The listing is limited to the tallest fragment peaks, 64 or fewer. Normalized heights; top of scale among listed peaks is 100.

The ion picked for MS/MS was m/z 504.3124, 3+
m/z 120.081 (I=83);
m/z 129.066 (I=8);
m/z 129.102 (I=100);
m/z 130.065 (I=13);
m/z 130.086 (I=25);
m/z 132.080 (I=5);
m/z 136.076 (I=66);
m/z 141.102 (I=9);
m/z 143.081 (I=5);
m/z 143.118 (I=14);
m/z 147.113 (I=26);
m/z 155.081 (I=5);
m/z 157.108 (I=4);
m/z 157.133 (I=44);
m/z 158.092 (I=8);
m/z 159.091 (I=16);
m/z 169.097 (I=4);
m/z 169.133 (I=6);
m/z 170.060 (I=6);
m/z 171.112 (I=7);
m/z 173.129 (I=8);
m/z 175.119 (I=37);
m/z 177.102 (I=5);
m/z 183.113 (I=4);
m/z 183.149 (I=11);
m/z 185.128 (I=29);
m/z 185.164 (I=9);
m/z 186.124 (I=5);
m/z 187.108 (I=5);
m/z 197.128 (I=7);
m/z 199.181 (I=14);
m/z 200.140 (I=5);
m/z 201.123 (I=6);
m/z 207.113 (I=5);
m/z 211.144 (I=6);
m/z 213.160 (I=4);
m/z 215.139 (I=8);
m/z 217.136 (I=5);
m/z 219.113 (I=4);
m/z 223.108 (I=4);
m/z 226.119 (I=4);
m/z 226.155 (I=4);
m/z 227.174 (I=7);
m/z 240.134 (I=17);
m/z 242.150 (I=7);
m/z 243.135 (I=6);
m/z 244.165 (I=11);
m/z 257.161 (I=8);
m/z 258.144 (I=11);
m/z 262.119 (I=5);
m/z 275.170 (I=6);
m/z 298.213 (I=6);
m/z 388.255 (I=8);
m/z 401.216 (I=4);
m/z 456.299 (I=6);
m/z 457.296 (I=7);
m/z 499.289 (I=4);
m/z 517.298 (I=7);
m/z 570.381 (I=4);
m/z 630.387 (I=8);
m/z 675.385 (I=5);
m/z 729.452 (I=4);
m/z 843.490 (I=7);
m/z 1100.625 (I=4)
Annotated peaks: 147.11 [y1], 275.17 [y2], 388.26 [y3], 517.30 [y4], 630.39 [y5], 729.45 [y6], 843.49 [y7], 1100.63 [y9], 185.13 [b2], 298.21 [b3], 129.10 [y1-H2O], 130.09 [y1-NH3], 257.16 [y2-H2O], 258.14 [y2-NH3], 499.29 [y4-H2O], 157.13 [a2]
Top candidate: LALLEKNVIELQK
Confidence in the match: 0.99
PTMs: none; Monoisotopic mass: 1509.9130 Da; Mass error: +1.5 ppm; Share of listed intensity explained: 37%; Bonds covered: 10 of 12; Neutral mass: 1509.915 Da; Stretches of unproven order: L1-A2, E5-K6

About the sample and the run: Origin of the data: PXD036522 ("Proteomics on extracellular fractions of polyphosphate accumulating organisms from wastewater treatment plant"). Conditions of this sample: organism: polyphosphate accumulating organism enrichment (Ca. Accumulibacter, Dechloromonas); material: extracellular polymeric substances of enrichment biomass; treatment: 13C-acetate labelling; medium: mineral medium with acetate and yeast extract; setting: anaerobic-aerobic sequencing batch reactor, end of aerobic phase; extract: alkaline EPS extraction (0.1 M NaOH, 80 °C). Proteins were subjected to digestion with trypsin. Spectra were recorded on Q Exactive using HCD fragmentation.